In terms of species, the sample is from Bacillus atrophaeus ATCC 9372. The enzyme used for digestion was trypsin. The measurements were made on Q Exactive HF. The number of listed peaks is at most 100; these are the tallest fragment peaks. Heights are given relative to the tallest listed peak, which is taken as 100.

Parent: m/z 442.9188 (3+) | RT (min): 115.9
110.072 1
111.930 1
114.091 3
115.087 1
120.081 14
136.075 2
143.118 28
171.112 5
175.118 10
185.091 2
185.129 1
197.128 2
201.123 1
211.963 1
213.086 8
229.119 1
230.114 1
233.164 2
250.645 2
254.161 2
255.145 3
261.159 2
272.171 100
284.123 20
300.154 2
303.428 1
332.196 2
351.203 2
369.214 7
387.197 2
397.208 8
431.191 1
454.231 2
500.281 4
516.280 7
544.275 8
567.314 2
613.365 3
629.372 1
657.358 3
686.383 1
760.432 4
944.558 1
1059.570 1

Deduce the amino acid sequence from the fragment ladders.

The 3+ precursor ion, m/z 442.9188, has neutral mass 1325.735 Da.

With water plus a proton (19.018) as the starting point, the y ladder from the C-terminus reads:
y1 175.118: +156.100 = R
y2 272.171: +97.053 = P
y3 387.197: +115.026 = D
y4 500.281: +113.084 = L/I
y5 613.365: +113.084 = L/I
y6 760.432: +147.067 = F
y8 944.558: +184.126 = tentatively A + L/I, order unknown
y9 1059.570: +115.012 = D
Spacing between the final y ion and MH+: 267.17 = unidentified residues

The b series is read from the N-terminus and starts from a proton (1.007):
b2 171.112: +170.105 = tentatively A + V, or G + L/I, order unknown
b ion 454.231: +283.119 = tentatively P + W, order unknown
b ion 567.314: +113.083 = L/I

Between the cleavages of b 171.112 and y 1059.570, by the precursor mass: 97.07 = P
Between the cleavages of b 454.231 and y 944.558, by the precursor mass: 71.04 = A

Result: [170.105 Da]PDALFLLDPR, incomplete where a mass is shown. I and L are not distinguished.

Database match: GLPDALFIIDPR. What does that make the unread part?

GL accounts for the 170.105 gap (calc. 170.106).
Peptide mass: 1325.734 Da (calculated).

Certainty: very high, 99%
Peak identities:
120.08,Imm-F
143.12,a2
171.11,b2
175.12,y1
185.09,int PD-CO
185.13,int AL
201.12,int ID-CO
213.09,int PD
229.12,int ID
233.16,int LF-CO
250.65,y4(2+)
254.16,y2-H2O
255.15,y2-NH3
261.16,int LF
272.17,y2
284.12,int PDA
300.15,int DAL
332.20,int ALF
387.20,y3
397.21,int LPDA
454.23,b5
500.28,y4
544.28,int PDALF
567.31,b6
613.37,y5
657.36,int PDALFI
760.43,y6
944.56,y8
1059.57,y9